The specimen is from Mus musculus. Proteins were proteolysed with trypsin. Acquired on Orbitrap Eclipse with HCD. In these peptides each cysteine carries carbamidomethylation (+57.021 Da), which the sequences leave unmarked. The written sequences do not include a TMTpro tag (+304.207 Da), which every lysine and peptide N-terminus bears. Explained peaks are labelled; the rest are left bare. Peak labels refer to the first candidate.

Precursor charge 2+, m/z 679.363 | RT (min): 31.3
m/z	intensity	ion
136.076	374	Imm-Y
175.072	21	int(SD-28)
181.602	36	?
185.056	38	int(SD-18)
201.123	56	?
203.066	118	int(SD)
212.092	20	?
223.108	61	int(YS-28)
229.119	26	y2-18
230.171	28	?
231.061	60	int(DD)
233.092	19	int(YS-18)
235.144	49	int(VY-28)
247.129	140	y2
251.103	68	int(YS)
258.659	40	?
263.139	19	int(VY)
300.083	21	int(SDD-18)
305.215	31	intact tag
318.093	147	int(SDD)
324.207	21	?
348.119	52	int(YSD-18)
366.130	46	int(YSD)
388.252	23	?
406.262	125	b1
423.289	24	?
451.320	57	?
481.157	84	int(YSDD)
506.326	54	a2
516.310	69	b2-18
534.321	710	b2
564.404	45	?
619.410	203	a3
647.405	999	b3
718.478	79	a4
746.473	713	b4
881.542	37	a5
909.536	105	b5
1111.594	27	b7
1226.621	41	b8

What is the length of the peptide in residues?
Residue count: 9.

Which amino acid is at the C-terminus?
The residue is leucine or isoleucine (L/I).

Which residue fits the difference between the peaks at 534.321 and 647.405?
A residue mass of 113.084, that of leucine or isoleucine (L/I), matches the observed gap of 113.084.

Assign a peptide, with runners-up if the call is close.
TQIVYSDDL
Posterior probability: 99%
Other candidates: -